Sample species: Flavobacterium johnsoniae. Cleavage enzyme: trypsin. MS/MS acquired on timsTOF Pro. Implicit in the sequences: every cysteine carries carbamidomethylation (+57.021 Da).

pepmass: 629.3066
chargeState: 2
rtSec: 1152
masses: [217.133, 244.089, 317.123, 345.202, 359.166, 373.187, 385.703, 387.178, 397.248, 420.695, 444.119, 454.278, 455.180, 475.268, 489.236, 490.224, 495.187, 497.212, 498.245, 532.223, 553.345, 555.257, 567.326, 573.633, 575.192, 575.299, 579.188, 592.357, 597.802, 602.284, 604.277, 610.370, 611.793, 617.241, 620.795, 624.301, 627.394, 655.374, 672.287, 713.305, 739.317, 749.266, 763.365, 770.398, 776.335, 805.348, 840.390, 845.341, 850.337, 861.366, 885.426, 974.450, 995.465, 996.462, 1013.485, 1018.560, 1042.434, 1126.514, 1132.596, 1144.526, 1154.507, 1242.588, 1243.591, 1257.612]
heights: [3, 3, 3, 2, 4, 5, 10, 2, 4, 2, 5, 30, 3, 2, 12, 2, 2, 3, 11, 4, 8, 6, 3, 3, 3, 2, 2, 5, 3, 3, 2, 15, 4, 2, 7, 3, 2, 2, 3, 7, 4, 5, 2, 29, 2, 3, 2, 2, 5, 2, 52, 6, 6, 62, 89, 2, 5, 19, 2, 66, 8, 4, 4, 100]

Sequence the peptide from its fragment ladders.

The 2+ precursor ion, m/z 629.3066, has neutral mass 1256.599 Da.

y ions read from the C-terminal end; the starting point is water plus a proton (19.018):
y ion 454.278: +435.260 = a gap, not read here
y ion 553.345: +99.067 = V
y ion 610.370: +57.025 = G
y ion 770.398: +160.028 = C(+57.02)
y ion 885.426: +115.028 = D
y ion 1013.485: +128.059 = Q
y ion 1144.526: +131.041 = M
Step from the final y ion to the whole peptide (MH+): 113.08 = L/I

Reading the b ions from the N-terminus, with a proton (1.007) as the start:
b ion 373.187: +372.180 = a gap, not read here
b ion 861.366: +488.179 = a gap, not read here
b ion 974.450: +113.084 = L/I
Subtracting water and the last b ion from MH+: 265.15 = possibly H + K

From b 861.366, y 454.278 and the neutral mass: 57.03 = G

Putting the steps together: LMQDCGVGL[265.15]. This is not a full sequence. Any L could be I.

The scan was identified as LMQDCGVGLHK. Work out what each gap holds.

HK weighs 265.154, for the gap of 265.15.
Its calculated mass is 1256.601 Da, and the precursor gives 1256.599.

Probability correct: 99%
Fragment matches: 373.187 is b3, 385.703 is y7^2, 454.278 is y4, 498.245 is y9-18^2, 553.345 is y5, 610.370 is y6, 620.795 is parent-17^2, 770.398 is y7, 861.366 is b8, 885.426 is y8, 974.450 is b9, 995.465 is y9-18, 996.462 is y9-17, 1013.485 is y9, 1126.514 is y10-18, 1144.526 is y10, 1257.612 is parent